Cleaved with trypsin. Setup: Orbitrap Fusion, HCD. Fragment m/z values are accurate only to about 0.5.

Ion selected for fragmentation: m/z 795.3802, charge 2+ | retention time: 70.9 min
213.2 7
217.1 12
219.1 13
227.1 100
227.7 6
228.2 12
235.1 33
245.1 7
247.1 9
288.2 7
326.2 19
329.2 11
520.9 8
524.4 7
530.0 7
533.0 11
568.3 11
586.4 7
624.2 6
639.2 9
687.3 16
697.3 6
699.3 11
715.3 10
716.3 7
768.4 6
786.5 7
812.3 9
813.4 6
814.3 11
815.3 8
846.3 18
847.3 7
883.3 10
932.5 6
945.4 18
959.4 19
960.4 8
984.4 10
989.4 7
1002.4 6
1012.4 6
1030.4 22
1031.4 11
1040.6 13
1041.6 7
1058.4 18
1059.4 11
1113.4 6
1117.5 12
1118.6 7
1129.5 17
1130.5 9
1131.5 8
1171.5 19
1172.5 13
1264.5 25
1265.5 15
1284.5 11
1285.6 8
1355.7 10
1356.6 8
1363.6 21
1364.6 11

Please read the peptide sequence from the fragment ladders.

Precursor m/z 795.3802, charge 2+, neutral mass 1588.746 Da.

y ladder as read from the C-terminus, with water plus a proton (19.018) as the base:
y2 235.1: +216.1 = possibly C + L/I, or D + T, or E + S (order not shown)
y 687.3: +452.2 = residues left unassigned
y 1002.4: +315.1 = possibly E + W (order not shown)
y 1117.5: +115.1 = D
y 1264.5: +147.0 = F
y 1363.6: +99.1 = V
Mass difference, last y ion to MH+: 226.2 = possibly E + P, or L/I + L/I (order not shown)

Start at 1.007 (a proton) and follow the b series from the N-terminus:
b2 227.1: +226.1 = possibly E + P, or L/I + L/I (order not shown)
b3 326.2: +99.1 = V
b 1040.6: +714.4 = residues left unassigned
b 1171.5: +130.9 = M
b 1284.5: +113.0 = L/I
b 1355.7: +71.2 = A
Taking water and the last b ion from MH+ leaves 216.0 = possibly C + L/I, or D + T, or E + S (order not shown)

The complement of y 687.3 lies 137.1 from b 1040.6: H

What the steps support is <gap 226.1>VFD<gap 315.1>HMLA<gap 216.1>; they leave the rest open. Mass does not tell L from I, so L stands for either.

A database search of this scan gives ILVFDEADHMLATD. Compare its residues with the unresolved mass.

226.1 = IL (calculated 226.168)
315.1 = EAD (calculated 315.107)
216.1 = TD (calculated 216.075)
Peptide mass: 1588.744 Da (calculated).

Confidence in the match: 0.99
Peak labels: 235.1 = y2, 687.3 = y6, 1002.4 = y9, 1117.5 = y10, 1264.5 = y11, 1363.6 = y12, 227.1 = b2, 326.2 = b3, 1040.6 = b9, 520.9 = b9 2+, 1171.5 = b10, 586.4 = b10 2+, 1284.5 = b11, 1355.7 = b12, 217.1 = y2-H2O, 288.2 = y3-H2O, 984.4 = y9-H2O, 699.3 = b6-H2O, 786.5 = prec-H2O 2+, 1041.6 = b9 isotope, 1118.6 = y10 isotope, 1172.5 = b10 isotope, 1265.5 = y11 isotope, 1285.6 = b11 isotope, 1356.6 = b12 isotope, 1364.6 = y12 isotope